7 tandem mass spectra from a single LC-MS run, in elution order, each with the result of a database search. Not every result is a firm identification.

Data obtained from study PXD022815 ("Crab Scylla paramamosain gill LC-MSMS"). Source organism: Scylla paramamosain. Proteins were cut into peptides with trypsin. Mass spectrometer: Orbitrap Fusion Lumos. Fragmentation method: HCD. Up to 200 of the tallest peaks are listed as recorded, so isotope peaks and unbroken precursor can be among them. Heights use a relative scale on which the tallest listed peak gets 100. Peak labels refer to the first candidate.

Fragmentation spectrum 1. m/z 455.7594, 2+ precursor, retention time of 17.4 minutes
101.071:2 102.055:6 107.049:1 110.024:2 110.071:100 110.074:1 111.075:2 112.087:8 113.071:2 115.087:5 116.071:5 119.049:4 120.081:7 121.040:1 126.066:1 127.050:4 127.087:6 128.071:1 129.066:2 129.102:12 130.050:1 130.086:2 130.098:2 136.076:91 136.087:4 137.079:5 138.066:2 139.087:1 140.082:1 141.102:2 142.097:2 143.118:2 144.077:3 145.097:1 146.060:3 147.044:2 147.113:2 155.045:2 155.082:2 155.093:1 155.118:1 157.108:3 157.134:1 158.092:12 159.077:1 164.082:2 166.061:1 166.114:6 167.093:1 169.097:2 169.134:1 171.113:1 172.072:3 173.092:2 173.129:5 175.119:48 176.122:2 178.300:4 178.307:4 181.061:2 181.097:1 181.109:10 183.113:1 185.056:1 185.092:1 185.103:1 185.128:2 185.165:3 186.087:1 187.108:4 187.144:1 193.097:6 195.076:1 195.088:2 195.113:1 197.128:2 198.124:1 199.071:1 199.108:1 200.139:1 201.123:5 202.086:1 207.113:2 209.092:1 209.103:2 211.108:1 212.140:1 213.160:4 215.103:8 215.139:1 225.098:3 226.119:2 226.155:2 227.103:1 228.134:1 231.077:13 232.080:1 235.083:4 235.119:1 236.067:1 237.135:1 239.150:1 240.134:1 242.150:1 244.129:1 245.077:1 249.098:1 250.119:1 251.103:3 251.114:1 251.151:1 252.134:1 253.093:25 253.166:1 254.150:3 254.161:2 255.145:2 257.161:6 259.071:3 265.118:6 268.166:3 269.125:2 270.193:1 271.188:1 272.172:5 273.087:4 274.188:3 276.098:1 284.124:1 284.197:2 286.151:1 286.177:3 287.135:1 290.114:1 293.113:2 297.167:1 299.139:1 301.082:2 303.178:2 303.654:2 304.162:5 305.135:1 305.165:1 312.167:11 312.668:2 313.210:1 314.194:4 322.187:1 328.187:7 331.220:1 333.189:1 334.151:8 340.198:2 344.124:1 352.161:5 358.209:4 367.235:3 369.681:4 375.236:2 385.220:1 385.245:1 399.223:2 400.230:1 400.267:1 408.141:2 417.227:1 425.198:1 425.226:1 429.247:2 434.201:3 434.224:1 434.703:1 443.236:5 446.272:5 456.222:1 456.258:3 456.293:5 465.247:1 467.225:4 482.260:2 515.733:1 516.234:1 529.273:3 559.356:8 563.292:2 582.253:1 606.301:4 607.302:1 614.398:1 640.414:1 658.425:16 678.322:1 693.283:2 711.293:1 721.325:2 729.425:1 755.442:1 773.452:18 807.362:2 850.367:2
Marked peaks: 110.071 = immonium H; 175.119 = y1; 253.093 = b2; 773.452 = y7; 658.425 = y6; 158.092 = y1-NH3; 334.151 = b3-H2O; 559.356 = y5; 215.103 = internal DV; 112.087 = immonium R-NH3; 328.187 = internal DVL; 257.161 = y2-NH3; 173.129 = internal TV-CO; 201.123 = internal TV; 446.272 = y4; 352.161 = b3; 187.108 = internal DV-CO; 235.083 = b2-H2O; 358.209 = y3-NH3; 213.160 = internal VL; 268.166 = internal LAT-H2O; 157.108 = y1-H2O; 185.165 = internal VL-CO; 274.188 = y2; 225.098 = a2; 286.177 = internal LAT; 185.128 = internal LA; 176.122 = y1 isotope; 375.236 = y3; 399.223 = internal DVLA; 429.247 = y4-NH3; 173.092 = internal AT; 111.075 = immonium H isotope; 155.082 = internal AT-H2O; 284.197 = internal VLA; 183.113 = internal TV-H2O; 465.247 = b4; 385.245 = internal VLAT; 157.134 = internal LA-CO; 640.414 = y6-H2O; 755.442 = y7-H2O; 145.097 = internal AT-CO
Assignment: HDVLATVR
Assignment confidence: high
Alternatives: none
Precursor mass error: +1.1 ppm; Matched intensity: 43%; Termini: one end was not made by the enzyme

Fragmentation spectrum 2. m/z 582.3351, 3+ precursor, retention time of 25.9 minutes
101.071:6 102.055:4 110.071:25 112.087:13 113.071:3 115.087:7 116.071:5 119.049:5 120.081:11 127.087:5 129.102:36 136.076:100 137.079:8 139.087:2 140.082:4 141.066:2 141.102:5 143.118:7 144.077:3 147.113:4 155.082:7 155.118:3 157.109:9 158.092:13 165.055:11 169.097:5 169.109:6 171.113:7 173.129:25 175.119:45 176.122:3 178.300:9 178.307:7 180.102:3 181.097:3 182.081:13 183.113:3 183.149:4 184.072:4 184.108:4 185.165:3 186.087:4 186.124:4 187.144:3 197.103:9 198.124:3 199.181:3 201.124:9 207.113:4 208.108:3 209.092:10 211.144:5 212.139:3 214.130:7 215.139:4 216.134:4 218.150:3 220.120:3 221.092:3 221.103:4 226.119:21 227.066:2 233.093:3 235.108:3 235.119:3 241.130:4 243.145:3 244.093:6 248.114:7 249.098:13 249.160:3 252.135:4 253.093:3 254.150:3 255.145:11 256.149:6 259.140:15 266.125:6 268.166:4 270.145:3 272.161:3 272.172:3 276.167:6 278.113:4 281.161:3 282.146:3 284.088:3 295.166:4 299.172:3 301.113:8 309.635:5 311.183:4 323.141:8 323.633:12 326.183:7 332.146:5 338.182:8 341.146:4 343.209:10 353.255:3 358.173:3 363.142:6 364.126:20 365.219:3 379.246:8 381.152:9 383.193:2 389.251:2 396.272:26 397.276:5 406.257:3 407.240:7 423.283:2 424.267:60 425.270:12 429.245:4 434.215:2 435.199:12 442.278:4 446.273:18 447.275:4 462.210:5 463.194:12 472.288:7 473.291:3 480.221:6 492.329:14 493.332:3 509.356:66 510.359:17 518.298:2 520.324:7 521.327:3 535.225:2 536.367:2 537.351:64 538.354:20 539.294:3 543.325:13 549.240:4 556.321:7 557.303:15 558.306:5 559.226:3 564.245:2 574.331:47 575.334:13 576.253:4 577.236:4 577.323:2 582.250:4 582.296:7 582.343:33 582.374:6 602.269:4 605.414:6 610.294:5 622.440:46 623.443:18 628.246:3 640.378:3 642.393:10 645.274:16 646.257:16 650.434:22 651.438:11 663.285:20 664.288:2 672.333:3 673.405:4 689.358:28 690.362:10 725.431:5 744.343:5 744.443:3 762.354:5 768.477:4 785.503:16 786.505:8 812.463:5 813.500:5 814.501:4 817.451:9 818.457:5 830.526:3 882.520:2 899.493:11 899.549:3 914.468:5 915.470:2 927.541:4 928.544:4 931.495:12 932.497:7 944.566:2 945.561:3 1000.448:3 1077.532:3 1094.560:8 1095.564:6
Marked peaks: 136.076 = immonium Y; 509.356 = a5; 537.351 = b5; 424.267 = b4; 574.331 = y5; 622.440 = a6; 175.119 = y1; 689.358 = y6; 396.272 = a4; 650.434 = b6; 538.354 = b5 isotope; 446.273 = y4; 623.443 = a6 isotope; 510.359 = a5 isotope; 785.503 = a7; 259.140 = y2-NH3; 557.303 = y5-NH3; 158.092 = y1-NH3; 575.334 = y5 isotope; 112.087 = immonium R-NH3; 425.270 = b4 isotope; 931.495 = y8; 651.438 = b6 isotope; 690.362 = y6 isotope; 817.451 = y7; 197.103 = b2-NH3; 157.109 = y1-H2O; 301.113 = internal DQG; 786.505 = a7 isotope; 137.079 = immonium Y isotope; 1094.560 = y9; 556.321 = y5-H2O; 407.240 = b4-NH3; 932.497 = y8 isotope; 214.130 = b2; 520.324 = b5-NH3; 276.167 = y2; 1095.564 = y9 isotope; 101.071 = immonium Q; 397.276 = a4 isotope; 818.457 = y7 isotope; 558.306 = y5-NH3 isotope; 813.500 = b7; 914.468 = y8-NH3; 927.541 = b8; 268.166 = internal GPL; 186.124 = y3-H2O 2+; 429.245 = y4-NH3; 311.183 = b3; 447.275 = y4 isotope; 928.544 = b8 isotope; 814.501 = b7 isotope; 176.122 = y1 isotope; 299.172 = internal QGL; 899.549 = a8; 406.257 = b4-H2O; 254.150 = internal GLT-H2O; 1077.532 = y9-NH3; 672.333 = y6-NH3; 521.327 = b5-NH3 isotope; 358.173 = internal NKD; 272.161 = internal GLT; 915.470 = y8-NH3 isotope; 577.323 = b10-NH3 2+; 389.251 = y3
Assignment: RGPLIIYNKDQGLTR at M+1
Assignment confidence: high
Alternatives: none
Matched intensity: 52%; Organism: Scylla paramamosain

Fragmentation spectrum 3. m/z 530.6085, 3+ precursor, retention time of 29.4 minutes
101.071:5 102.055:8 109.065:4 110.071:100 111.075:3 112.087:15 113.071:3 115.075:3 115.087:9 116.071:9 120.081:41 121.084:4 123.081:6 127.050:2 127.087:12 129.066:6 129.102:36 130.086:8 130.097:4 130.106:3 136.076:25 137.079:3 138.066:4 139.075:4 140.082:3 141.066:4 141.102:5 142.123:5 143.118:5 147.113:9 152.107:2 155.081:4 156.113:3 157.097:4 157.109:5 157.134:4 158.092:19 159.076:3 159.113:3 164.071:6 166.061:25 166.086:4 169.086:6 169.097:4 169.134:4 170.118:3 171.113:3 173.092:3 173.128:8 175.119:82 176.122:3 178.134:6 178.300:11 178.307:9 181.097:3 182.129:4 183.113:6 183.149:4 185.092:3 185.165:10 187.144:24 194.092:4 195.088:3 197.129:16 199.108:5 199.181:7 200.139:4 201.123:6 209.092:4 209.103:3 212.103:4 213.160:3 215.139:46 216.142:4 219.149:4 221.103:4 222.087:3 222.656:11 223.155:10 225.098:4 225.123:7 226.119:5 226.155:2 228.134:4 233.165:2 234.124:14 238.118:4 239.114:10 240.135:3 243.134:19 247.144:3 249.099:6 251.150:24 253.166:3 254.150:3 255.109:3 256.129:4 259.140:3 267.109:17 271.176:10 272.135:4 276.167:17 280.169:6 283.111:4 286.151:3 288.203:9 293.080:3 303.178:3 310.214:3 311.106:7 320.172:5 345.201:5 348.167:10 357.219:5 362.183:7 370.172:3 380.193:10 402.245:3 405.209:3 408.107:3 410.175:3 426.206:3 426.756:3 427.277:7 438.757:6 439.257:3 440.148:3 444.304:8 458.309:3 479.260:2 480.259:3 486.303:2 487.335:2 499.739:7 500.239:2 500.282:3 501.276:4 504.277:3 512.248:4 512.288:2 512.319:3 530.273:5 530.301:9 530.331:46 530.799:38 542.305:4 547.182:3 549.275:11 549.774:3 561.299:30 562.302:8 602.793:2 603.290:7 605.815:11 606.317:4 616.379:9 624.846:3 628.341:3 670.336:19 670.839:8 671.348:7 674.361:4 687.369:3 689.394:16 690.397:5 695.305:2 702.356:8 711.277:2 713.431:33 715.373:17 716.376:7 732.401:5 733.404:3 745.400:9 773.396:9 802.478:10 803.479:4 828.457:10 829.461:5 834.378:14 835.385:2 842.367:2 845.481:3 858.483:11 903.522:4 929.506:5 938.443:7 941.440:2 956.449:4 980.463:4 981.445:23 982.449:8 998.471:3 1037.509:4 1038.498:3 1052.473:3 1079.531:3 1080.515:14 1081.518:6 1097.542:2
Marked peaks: 110.071 = immonium H; 175.119 = y1; 120.081 = immonium F; 251.150 = b2; 981.445 = y7-NH3; 670.336 = y10 2+; 158.092 = y1-NH3; 112.087 = immonium R-NH3; 834.378 = y6-NH3; 1080.515 = y8-NH3; 605.815 = y9 2+; 549.275 = y8 2+; 222.656 = y3 2+; 271.176 = y2-NH3; 380.193 = b3; 288.203 = y2; 102.055 = immonium E; 444.304 = y3; 982.449 = y7-NH3 isotope; 670.839 = y10 2+ isotope; 362.183 = b3-H2O; 499.739 = y7 2+; 427.277 = y3-NH3; 1081.518 = y8-NH3 isotope; 280.169 = y4 2+; 157.109 = y1-H2O; 542.305 = y4-NH3; 121.084 = immonium F isotope; 606.317 = y9 2+ isotope; 980.463 = y7-H2O; 176.122 = y1 isotope; 998.471 = y7; 111.075 = immonium H isotope; 408.107 = internal M(+31.99)ED; 1079.531 = y8-H2O; 247.144 = b4 2+; 440.148 = internal FM(+31.99)E; 426.206 = y6 2+; 549.774 = y8 2+ isotope; 410.175 = internal VFM(+31.99); 500.239 = y7 2+ isotope; 479.260 = internal HEIV; 1097.542 = y8; 835.385 = y6-NH3 isotope
Assignment: IHEIVFM(+31.99)EDRIR
Assignment confidence: medium
Alternatives: none

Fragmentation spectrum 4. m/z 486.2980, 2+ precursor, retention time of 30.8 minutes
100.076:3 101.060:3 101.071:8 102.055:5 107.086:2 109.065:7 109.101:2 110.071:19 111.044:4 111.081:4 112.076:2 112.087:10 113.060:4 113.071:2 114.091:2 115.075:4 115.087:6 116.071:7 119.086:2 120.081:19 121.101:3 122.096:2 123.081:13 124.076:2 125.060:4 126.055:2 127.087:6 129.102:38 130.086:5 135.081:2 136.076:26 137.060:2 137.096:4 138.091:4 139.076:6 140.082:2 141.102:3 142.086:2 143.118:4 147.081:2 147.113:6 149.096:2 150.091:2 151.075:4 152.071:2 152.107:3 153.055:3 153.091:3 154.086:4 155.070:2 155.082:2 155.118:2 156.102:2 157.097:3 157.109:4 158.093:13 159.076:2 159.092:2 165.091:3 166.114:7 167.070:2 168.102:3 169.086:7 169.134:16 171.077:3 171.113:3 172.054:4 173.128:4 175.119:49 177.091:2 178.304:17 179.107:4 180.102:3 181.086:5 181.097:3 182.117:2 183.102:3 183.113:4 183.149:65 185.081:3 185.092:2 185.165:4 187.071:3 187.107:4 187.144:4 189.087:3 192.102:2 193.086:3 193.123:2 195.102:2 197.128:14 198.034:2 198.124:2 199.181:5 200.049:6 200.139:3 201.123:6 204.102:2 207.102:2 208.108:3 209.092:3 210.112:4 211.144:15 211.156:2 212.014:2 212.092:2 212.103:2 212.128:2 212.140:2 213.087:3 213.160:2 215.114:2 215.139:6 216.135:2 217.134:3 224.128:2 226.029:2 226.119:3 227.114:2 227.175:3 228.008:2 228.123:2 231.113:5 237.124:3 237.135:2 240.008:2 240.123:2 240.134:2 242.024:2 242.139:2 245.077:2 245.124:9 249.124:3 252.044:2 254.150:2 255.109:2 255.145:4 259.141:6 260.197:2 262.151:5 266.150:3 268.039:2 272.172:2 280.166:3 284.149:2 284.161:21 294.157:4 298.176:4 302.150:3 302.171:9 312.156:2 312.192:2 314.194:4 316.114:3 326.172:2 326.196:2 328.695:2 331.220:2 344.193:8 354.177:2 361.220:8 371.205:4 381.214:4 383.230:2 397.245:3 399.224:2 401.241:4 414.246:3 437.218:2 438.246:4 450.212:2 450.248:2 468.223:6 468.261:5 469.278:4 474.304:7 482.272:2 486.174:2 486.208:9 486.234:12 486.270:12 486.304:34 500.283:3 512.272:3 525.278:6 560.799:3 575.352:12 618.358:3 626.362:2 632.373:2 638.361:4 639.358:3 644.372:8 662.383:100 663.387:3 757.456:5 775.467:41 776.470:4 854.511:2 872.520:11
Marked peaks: 662.383 = y6; 175.119 = y1; 775.467 = y7; 284.161 = internal IST-H2O; 169.134 = a2; 197.128 = b2; 158.093 = y1-NH3; 575.352 = y5; 872.520 = y8; 112.087 = immonium R-NH3; 302.171 = internal IST; 245.124 = y2-NH3; 361.220 = y3; 644.372 = y6-H2O; 344.193 = y3-NH3; 474.304 = y4; 262.151 = y2; 757.456 = y7-H2O; 401.241 = internal STIV; 776.470 = y7 isotope; 157.109 = y1-H2O; 298.176 = internal PIS; 663.387 = y6 isotope; 397.245 = b4; 280.166 = internal PIS-H2O; 399.224 = internal PIST; 854.511 = y8-H2O
Assignment: VPISTIVSR
Assignment confidence: high
Alternatives: none
Precursor mass error: +0.3 ppm; Matched intensity: 32%; Organism: Scylla paramamosain; Termini: one end was not made by the enzyme

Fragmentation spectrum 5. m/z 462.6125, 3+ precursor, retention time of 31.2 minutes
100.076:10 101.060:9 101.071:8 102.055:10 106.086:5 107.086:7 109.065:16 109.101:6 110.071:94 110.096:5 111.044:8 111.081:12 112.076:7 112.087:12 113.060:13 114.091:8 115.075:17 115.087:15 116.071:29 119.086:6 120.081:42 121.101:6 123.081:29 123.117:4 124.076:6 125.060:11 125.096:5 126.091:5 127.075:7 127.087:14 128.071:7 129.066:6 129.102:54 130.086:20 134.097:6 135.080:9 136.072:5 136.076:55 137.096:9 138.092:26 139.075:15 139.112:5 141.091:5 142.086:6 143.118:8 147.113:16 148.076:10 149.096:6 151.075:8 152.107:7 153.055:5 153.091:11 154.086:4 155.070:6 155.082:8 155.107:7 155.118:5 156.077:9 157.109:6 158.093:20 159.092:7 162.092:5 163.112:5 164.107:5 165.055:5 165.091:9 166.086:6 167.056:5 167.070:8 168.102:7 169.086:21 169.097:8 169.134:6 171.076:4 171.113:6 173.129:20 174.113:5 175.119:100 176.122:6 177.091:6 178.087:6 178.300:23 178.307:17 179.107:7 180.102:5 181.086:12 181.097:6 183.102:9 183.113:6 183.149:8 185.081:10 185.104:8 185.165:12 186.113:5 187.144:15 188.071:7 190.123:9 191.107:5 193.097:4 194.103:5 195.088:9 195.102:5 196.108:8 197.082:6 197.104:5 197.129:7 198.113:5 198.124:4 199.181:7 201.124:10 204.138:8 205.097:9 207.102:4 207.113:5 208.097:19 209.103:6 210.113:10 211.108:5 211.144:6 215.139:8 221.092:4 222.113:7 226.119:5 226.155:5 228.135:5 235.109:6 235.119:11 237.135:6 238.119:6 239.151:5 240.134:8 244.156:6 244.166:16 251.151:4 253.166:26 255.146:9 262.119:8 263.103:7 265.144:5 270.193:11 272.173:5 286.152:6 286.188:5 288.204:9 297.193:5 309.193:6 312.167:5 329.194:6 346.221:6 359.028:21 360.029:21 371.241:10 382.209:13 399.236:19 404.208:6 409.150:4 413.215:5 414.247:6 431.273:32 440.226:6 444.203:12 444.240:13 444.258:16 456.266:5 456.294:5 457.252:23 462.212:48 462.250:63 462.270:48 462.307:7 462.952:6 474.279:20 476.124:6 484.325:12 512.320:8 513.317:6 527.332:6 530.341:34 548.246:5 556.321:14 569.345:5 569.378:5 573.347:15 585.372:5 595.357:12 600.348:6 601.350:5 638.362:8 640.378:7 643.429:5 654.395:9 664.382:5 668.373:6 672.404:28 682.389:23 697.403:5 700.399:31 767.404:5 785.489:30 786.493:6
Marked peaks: 175.119 = y1; 700.399 = b6; 672.404 = a6; 253.166 = b2-NH3; 682.389 = b6-H2O; 457.252 = y3-NH3; 158.093 = y1-NH3; 474.279 = y3; 399.236 = b3; 573.347 = y4; 127.087 = b2-NH3 2+; 556.321 = y4-NH3; 382.209 = b3-NH3; 484.325 = a4; 595.357 = b5-H2O; 112.087 = immonium R-NH3; 270.193 = b2; 371.241 = a3; 102.055 = immonium E; 101.071 = immonium Q; 512.320 = b4; 329.194 = y2-NH3; 346.221 = y2; 157.109 = y1-H2O; 176.122 = y1 isotope; 456.266 = y3-H2O
Assignment: IRELTSLVQK(+43.01)R
Assignment confidence: fairly high
Alternatives: none
Precursor mass error: +0.4 ppm; Matched intensity: 20%; Organism: Scylla paramamosain

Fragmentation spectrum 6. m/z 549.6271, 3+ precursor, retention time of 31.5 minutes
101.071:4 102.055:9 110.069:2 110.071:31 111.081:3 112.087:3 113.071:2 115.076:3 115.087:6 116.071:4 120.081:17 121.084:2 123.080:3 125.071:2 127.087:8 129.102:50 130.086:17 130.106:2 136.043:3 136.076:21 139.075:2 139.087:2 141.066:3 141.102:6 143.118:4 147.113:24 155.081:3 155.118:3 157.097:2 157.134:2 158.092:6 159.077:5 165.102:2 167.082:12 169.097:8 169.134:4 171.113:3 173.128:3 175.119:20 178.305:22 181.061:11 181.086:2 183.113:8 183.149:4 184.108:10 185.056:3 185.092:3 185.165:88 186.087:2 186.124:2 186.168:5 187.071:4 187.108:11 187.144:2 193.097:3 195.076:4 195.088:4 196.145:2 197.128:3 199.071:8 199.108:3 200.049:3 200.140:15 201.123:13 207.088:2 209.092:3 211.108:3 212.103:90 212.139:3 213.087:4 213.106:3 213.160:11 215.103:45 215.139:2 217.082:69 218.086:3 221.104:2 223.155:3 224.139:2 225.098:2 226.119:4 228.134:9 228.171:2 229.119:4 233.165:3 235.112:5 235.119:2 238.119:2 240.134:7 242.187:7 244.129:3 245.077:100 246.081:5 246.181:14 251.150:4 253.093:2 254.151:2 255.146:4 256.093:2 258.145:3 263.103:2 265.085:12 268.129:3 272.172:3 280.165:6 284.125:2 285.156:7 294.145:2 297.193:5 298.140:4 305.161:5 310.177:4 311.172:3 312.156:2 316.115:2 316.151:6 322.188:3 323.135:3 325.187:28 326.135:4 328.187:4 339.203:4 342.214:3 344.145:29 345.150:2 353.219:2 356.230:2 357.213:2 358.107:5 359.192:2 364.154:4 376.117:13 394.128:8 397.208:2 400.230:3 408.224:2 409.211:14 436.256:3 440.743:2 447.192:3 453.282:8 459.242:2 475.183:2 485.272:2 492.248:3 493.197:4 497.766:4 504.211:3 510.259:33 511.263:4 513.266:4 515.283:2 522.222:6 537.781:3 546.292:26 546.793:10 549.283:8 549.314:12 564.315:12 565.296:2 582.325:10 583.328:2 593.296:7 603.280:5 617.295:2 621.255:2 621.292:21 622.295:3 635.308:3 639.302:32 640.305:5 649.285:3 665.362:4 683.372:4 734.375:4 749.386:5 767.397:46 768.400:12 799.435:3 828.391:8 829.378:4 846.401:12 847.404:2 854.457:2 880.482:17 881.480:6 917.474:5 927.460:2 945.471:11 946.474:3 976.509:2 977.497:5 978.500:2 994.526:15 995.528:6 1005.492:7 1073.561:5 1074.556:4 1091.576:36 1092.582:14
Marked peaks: 185.165 = a2; 129.102 = y1-H2O; 767.397 = b7; 1091.576 = y9; 510.259 = y4; 639.302 = y5; 344.145 = internal VDE; 325.187 = internal PNI; 546.292 = y9 2+; 147.113 = y1; 621.292 = y5-H2O; 130.086 = y1-NH3; 880.482 = b8; 994.526 = y8; 409.211 = y3; 1092.582 = y9 isotope; 246.181 = y2; 376.117 = internal ETM(+31.99)-H2O; 768.400 = b7 isotope; 213.160 = b2; 546.793 = y9 2+ isotope; 582.325 = internal PNIKE; 102.055 = immonium E; 394.128 = internal ETM(+31.99); 453.282 = internal PNIK; 995.528 = y8 isotope; 881.480 = b8 isotope; 522.222 = internal KETM(+31.99); 640.305 = y5 isotope; 977.497 = y8-NH3; 1073.561 = y9-H2O; 749.386 = b7-H2O; 186.168 = a2 isotope; 493.197 = internal ETM(+31.99)V; 497.766 = y8 2+; 511.263 = y4 isotope; 326.135 = internal VDE-H2O; 683.372 = internal PNIKET; 364.154 = internal TM(+31.99)V; 1074.556 = y9-H2O isotope; 310.177 = b3-H2O; 328.187 = b3; 311.172 = internal VPN; 537.781 = y9-NH3 2+; 492.248 = y4-H2O; 622.295 = y5-H2O isotope; 356.230 = internal NIK; 345.150 = internal VDE isotope; 976.509 = y8-H2O; 978.500 = y8-NH3 isotope; 130.106 = y1-H2O isotope; 228.171 = y2-H2O; 485.272 = internal NIKE; 440.743 = y7 2+; 583.328 = internal PNIKE isotope; 359.192 = internal KET
Assignment: IVDEVPNIKETM(+31.99)VK
Assignment confidence: fairly high
Alternatives: none
Precursor mass error: -0.1 ppm; Matched intensity: 41%

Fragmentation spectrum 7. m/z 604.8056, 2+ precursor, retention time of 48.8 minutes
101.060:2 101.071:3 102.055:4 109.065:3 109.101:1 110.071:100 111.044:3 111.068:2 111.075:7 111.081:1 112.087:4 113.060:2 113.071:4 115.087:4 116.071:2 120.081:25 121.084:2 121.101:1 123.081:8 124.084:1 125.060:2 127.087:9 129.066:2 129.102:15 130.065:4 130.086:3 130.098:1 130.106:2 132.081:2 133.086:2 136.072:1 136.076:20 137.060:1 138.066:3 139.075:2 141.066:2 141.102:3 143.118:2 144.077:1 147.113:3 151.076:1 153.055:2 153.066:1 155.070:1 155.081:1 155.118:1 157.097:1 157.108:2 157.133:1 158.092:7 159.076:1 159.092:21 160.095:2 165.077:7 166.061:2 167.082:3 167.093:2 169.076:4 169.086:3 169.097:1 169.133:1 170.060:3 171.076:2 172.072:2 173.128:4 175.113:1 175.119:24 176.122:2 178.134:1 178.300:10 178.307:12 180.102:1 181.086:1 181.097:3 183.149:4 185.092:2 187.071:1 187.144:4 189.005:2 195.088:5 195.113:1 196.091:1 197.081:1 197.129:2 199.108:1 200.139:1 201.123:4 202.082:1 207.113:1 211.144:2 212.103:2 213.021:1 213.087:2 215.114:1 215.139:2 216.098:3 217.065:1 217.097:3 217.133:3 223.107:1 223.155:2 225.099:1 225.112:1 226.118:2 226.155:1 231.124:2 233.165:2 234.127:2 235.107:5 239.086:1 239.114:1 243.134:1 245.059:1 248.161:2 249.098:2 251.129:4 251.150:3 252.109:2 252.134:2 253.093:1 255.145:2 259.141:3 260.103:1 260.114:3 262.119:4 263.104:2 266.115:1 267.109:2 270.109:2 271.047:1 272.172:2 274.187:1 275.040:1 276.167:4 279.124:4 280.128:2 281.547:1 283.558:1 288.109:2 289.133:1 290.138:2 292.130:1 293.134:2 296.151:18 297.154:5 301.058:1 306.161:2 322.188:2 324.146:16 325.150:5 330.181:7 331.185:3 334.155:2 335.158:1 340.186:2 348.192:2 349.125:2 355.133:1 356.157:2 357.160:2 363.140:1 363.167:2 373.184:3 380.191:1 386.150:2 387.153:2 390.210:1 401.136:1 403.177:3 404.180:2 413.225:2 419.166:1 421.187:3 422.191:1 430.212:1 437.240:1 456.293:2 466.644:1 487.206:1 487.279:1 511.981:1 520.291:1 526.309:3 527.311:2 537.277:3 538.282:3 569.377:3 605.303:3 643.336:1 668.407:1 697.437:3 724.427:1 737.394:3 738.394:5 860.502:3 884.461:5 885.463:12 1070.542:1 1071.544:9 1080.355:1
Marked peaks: 110.071 = immonium H; 120.081 = immonium F; 175.119 = y1; 159.092 = immonium W; 296.151 = a2; 324.146 = b2; 885.463 = y7 isotope; 1071.544 = y8 isotope; 111.075 = immonium H isotope; 330.181 = internal FSL-H2O; 158.092 = y1-NH3; 235.107 = internal FS; 738.394 = y6 isotope; 297.154 = a2 isotope; 325.150 = b2 isotope; 884.461 = y7; 201.123 = internal SL; 173.128 = internal SL-CO; 262.119 = internal FN; 112.087 = immonium R-NH3; 276.167 = y2; 259.141 = y2-NH3; 421.187 = internal WFS; 373.184 = y3-NH3; 538.282 = y4 isotope; 737.394 = y6; 403.177 = internal WFS-H2O; 217.097 = internal FS-H2O; 537.277 = y4; 216.098 = internal NT; 331.185 = internal FSL-H2O isotope; 176.122 = y1 isotope; 121.084 = immonium F isotope; 306.161 = internal WF-CO; 157.108 = y1-H2O; 160.095 = immonium W isotope; 334.155 = internal WF; 363.167 = internal FNT; 348.192 = internal FSL; 404.180 = internal WFS-H2O isotope; 1070.542 = y8; 390.210 = y3; 422.191 = internal WFS isotope; 207.113 = internal FS-CO
Assignment: HWFSLFNTR at M+1
Assignment confidence: high
Alternatives: none
Matched intensity: 49%